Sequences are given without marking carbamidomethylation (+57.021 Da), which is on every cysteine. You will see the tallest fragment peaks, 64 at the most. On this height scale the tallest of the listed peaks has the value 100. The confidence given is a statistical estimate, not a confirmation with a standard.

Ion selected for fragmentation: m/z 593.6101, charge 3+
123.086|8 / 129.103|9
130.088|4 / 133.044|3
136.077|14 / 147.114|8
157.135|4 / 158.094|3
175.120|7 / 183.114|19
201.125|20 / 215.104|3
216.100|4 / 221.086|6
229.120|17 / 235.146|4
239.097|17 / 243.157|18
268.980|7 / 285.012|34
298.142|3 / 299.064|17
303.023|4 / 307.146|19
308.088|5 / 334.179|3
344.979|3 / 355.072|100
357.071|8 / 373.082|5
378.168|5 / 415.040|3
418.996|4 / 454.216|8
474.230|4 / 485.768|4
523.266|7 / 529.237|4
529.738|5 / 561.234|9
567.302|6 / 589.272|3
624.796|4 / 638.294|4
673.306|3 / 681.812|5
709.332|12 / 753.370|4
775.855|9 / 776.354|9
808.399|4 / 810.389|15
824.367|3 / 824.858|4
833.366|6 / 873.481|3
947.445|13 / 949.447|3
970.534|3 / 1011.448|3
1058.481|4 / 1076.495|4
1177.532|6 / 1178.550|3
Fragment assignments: 147.11 y1 | 307.15 y2 | 454.22 y3 | 567.30 y4 | 753.37 y6 | 810.39 y7 | 947.45 y8 | 474.23 y8²⁺ | 1076.50 y9 | 1177.53 y10 | 589.27 y10²⁺ | 624.80 y11²⁺ | 681.81 y12²⁺ | 775.86 y14²⁺ | 833.37 y15²⁺ | 229.12 b2 | 129.10 y1-H2O | 130.09 y1-NH3 | 1058.48 y9-H2O | 529.74 y9-H2O²⁺ | 673.31 y12-NH3²⁺ | 824.37 y15-H2O²⁺ | 824.86 y15-NH3²⁺ | 298.14 b3-H2O | 201.13 a2 | 133.04 immonium C(cam) | 776.35 y14²⁺ 13C
Ranking:
1) LDSTNATEHGGELFCK | firm
Mods: only the fixed ones | Monoisotopic mass: 1777.7941 Da | Precursor error: +8.1 ppm | Explained intensity: 35% | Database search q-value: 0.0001 | Precursor neutral mass: 1777.808 Da
Apparently also in the isolation window: VDYVADAGGYR/2 at m/z 593.28, with 175.12 y1 | 215.10 b2 | 378.17 b3 | 523.27 y5 | 638.29 y6 | 709.33 y7 | 808.40 y8 | 1011.45 b10

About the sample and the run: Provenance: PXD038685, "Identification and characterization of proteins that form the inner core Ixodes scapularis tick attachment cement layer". Species listed for the study: Ixodes scapularis and Oryctolagus cuniculus. The digestion used trypsin. Instrument used: Q Exactive HF.